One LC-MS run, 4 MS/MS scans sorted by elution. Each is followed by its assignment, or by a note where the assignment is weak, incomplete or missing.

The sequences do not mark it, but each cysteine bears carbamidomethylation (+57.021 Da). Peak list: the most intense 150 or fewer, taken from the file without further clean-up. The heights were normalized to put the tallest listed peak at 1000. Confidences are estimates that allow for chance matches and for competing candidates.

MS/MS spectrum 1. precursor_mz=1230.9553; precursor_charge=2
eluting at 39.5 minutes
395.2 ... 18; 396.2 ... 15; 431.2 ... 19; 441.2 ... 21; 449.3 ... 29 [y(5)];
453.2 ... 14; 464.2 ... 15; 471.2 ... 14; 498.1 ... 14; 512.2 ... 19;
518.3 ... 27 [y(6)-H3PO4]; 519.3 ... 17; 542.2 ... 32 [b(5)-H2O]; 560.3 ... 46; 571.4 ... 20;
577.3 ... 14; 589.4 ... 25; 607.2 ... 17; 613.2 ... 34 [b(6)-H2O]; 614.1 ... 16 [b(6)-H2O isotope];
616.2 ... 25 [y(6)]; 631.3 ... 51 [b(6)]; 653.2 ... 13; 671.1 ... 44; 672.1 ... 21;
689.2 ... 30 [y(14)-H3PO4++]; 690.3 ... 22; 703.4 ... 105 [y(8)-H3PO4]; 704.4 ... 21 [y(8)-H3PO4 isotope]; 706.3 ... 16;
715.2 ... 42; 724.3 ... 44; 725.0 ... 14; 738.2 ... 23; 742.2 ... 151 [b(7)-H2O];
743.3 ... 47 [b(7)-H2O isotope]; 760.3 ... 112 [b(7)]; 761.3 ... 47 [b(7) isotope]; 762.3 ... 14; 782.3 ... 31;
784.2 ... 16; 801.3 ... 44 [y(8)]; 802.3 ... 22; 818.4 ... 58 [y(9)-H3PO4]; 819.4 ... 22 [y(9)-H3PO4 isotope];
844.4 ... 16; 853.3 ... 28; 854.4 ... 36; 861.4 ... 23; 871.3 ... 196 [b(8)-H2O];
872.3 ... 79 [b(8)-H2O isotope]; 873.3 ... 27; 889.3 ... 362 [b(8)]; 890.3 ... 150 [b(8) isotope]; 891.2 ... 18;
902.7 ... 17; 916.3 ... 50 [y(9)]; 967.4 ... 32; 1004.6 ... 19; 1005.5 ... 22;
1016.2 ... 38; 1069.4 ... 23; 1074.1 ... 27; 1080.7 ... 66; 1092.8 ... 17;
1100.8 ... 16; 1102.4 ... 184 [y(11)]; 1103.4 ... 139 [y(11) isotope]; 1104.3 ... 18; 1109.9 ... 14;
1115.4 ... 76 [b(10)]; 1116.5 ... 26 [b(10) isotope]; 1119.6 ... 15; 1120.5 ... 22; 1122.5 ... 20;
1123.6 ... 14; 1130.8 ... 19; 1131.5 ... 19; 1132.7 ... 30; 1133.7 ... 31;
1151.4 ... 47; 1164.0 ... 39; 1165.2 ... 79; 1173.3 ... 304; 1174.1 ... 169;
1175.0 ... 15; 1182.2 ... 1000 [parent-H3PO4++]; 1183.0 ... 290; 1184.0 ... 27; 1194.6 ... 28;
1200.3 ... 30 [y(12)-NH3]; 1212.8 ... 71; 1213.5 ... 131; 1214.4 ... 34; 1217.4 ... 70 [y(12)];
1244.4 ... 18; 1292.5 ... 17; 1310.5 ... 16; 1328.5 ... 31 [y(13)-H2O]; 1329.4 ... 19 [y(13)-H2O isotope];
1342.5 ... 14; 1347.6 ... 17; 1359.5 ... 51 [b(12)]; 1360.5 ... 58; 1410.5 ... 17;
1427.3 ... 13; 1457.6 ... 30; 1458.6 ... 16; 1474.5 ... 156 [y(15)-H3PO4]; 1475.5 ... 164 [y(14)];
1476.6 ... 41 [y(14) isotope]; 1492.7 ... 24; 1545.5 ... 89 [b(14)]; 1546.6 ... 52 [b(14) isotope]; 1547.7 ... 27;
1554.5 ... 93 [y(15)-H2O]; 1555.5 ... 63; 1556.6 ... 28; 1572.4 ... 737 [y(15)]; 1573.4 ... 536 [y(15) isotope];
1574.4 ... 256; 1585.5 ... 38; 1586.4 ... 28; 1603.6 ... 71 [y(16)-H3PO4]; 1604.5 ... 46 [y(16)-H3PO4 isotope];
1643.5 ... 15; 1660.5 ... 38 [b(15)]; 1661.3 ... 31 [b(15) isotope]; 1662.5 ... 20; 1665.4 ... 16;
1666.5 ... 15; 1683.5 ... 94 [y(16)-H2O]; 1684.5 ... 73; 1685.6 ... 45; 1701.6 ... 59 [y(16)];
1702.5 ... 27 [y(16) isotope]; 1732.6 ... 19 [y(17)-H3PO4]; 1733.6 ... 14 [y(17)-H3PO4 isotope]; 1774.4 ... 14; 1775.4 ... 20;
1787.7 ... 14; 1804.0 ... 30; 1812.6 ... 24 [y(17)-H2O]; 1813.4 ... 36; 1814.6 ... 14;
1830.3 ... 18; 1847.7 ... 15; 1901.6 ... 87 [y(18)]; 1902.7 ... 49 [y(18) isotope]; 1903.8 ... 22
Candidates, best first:
  AETEEAEEPEEDGEDNAS[+79.9663]GSASK, 65%
  AETEEAEEPEEDGEDNASGSAS[+79.9663]K, 15%
  AETEEAEEPEEDGEDNASGS[+79.9663]ASK, 15%
The peaks do not settle the modification site.
Neutral mass: 2459.896 Da

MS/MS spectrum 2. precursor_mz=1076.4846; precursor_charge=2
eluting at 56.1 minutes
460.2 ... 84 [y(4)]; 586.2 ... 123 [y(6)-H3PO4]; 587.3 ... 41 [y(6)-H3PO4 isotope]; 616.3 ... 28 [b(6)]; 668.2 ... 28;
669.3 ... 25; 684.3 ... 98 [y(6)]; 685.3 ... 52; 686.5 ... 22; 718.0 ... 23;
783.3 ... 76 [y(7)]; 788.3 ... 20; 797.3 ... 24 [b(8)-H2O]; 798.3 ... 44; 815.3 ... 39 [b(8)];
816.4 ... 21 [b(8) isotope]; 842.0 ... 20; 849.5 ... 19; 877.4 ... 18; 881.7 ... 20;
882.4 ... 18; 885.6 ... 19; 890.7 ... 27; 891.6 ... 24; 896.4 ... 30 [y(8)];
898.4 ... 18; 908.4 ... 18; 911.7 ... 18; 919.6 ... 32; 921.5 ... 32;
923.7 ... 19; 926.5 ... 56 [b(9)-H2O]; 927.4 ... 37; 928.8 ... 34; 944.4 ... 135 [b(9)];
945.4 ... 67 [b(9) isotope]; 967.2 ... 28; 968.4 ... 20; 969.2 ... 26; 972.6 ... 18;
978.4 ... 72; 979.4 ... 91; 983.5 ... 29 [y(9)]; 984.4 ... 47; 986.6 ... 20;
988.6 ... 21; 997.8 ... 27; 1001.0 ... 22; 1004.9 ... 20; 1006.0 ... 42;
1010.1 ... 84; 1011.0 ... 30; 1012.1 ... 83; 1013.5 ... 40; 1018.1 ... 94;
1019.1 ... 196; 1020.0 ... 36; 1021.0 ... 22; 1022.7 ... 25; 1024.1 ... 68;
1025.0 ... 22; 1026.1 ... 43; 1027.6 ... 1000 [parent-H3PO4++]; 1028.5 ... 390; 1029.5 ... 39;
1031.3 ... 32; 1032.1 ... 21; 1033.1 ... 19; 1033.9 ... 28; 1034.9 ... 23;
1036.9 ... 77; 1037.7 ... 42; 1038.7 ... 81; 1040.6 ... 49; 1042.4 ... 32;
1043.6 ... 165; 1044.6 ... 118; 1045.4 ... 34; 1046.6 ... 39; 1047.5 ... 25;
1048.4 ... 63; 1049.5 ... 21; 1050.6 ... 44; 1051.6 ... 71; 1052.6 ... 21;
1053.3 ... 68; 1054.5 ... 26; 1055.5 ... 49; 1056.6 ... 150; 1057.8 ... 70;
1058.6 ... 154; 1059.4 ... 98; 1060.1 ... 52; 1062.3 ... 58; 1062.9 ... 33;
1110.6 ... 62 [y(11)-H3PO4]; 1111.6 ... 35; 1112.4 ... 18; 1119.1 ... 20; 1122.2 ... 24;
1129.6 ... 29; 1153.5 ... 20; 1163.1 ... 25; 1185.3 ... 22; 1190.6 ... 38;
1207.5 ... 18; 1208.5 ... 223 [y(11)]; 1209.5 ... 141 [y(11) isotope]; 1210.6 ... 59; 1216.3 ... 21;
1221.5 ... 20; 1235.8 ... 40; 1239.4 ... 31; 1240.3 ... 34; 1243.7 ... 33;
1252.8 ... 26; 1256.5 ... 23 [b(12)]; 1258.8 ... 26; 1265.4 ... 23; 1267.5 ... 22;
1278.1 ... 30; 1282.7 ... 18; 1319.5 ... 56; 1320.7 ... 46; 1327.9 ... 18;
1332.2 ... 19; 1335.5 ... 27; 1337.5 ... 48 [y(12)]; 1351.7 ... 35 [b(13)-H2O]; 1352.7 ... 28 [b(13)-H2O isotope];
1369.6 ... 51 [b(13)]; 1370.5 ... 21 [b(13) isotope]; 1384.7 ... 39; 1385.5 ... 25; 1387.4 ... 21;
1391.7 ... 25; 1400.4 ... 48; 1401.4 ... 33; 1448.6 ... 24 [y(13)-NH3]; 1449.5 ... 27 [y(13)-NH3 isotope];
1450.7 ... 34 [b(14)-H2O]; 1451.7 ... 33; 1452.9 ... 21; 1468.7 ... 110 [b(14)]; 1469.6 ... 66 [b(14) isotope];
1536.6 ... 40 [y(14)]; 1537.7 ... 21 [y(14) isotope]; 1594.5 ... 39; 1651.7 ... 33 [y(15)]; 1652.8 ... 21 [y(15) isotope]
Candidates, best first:
  SEGVQDAQEPQSLVGS[+79.9663]PSTR, 95%
Precursor error: +3.0 ppm
Neutral mass: 2150.955 Da

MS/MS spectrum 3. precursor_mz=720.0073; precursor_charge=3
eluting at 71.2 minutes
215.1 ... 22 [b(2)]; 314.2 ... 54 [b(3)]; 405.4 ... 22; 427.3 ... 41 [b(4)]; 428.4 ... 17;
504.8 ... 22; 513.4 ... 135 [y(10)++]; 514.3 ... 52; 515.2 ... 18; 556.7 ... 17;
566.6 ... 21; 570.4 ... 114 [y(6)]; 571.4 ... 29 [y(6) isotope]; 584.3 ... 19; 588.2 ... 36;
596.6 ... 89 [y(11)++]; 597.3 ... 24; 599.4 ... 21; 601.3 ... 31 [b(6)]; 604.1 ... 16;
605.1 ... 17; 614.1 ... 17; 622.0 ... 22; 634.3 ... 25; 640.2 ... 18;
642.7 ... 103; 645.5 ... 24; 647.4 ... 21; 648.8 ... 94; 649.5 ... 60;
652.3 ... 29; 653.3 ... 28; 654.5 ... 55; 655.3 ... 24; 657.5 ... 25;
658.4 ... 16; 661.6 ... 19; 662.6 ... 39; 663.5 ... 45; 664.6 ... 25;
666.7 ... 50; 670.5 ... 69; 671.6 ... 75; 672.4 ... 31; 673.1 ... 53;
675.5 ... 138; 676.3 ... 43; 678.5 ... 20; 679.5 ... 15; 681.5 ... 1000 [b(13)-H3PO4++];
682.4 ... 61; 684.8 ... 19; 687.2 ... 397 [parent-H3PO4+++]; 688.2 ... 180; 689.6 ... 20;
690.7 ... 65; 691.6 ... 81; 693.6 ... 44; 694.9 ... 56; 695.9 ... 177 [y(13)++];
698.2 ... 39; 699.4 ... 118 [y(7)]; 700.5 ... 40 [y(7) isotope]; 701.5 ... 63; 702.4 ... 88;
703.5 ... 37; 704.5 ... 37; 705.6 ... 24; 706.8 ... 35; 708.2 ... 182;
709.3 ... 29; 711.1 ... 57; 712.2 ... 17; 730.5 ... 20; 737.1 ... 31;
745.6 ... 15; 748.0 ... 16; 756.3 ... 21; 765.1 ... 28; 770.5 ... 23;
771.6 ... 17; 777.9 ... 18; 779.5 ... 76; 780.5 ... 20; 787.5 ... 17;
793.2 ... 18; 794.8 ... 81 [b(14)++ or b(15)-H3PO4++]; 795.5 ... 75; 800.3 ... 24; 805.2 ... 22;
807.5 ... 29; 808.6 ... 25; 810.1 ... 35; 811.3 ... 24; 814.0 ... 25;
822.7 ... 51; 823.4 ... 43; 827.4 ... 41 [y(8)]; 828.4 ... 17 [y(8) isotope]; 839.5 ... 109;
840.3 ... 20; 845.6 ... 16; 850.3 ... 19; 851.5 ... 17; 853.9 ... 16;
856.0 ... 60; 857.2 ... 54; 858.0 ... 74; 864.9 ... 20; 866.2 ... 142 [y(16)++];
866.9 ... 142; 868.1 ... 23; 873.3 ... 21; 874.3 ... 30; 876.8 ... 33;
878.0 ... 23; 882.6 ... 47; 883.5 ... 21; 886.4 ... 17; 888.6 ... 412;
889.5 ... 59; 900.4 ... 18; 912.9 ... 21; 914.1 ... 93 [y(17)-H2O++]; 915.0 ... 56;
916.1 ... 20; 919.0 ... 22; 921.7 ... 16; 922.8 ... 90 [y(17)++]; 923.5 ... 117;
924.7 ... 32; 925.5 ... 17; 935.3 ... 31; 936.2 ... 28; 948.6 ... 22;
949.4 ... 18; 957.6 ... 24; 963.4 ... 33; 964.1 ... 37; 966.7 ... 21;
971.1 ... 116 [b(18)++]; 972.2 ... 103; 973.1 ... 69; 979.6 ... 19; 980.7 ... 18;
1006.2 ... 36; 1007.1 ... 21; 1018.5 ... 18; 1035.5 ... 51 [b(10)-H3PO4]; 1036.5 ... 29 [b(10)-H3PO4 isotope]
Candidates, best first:
  TLVLSSS[+79.9663]PTS[+79.9663]PTQEPLAAAK, 80%
  TLVLSSSPT[+79.9663]S[+79.9663]PTQEPLAAAK, 5%
  TLVLSSS[+79.9663]PT[+79.9663]SPTQEPLAAAK, 5%
The peaks do not settle the modification site.
Neutral mass: 2157.000 Da

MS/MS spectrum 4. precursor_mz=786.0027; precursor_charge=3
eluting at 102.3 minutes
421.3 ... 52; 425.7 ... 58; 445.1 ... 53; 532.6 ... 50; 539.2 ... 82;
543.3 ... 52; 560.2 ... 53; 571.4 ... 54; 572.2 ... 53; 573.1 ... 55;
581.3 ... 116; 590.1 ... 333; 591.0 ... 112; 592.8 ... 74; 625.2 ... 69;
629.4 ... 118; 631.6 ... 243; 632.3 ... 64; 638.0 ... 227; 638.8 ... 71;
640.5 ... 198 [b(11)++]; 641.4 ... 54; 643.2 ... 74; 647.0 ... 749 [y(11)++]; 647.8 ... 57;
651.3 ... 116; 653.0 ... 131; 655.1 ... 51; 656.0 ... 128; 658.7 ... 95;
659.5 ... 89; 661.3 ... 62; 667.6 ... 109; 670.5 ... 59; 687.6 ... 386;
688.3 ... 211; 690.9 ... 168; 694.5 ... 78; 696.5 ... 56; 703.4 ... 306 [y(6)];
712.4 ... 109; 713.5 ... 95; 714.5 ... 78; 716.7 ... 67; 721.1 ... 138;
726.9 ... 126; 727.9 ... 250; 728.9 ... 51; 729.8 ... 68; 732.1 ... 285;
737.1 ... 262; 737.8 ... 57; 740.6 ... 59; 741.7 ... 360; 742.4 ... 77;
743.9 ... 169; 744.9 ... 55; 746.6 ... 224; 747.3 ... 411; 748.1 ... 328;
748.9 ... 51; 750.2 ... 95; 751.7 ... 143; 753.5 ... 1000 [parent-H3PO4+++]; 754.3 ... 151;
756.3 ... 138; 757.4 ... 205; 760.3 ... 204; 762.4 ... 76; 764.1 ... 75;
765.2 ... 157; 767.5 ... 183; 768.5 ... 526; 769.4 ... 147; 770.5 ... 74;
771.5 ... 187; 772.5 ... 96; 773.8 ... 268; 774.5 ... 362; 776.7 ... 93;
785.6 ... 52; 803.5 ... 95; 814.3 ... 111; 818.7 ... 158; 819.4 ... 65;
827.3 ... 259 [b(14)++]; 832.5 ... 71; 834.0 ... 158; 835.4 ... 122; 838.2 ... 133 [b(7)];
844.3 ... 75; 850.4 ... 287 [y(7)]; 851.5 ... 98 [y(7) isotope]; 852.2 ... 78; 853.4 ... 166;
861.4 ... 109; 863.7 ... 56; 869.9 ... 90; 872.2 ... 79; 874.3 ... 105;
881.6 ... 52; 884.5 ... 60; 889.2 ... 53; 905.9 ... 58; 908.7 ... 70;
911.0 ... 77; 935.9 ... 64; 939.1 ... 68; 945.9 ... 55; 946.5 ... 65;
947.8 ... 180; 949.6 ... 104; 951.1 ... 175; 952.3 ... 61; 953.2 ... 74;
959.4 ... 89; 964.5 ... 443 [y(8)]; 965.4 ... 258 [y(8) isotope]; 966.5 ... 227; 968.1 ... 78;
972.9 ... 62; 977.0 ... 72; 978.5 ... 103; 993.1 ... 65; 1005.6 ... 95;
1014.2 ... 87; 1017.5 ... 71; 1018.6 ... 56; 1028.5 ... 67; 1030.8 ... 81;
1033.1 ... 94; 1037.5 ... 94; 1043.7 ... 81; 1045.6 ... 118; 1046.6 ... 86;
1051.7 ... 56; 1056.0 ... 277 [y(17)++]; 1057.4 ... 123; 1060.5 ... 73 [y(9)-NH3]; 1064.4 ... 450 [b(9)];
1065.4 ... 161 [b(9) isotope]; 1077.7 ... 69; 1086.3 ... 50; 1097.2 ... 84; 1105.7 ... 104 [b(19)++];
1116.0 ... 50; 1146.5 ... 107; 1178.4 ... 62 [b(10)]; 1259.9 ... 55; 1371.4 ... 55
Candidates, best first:
  SASS[+79.9663]S[+79.9663]EELINTLNFLDEAQK, 20%
  SAS[+79.9663]S[+79.9663]SEELINTLNFLDEAQK, 15%
  SAS[+79.9663]SS[+79.9663]EELINTLNFLDEAQK, 15%
  S[+79.9663]ASSS[+79.9663]EELINTLNFLDEAQK, 15%
  something else, 35%
The peaks do not settle the modification site.
Neutral mass: 2354.986 Da

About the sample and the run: The origin of the sample is Mus musculus. Hippocampus lysed in 2% SDS with protease/phosphatase inhibitors, FASP digestion with LysC/trypsin, C18 desalting, TiO2 phosphopeptide enrichment; 300 ng injected, randomized; NanoAcquity UPLC with Orbitrap Elite LC-MS/MS. Sample conditions: material: hippocampus; time: 9 months of age; extract: TiO2-enriched phosphopeptides. The peptides result from digestion with trypsin. Data were collected with CID fragmentation on LTQ Orbitrap Elite. Low-resolution MS/MS; allow 0.5 m/z on fragment masses.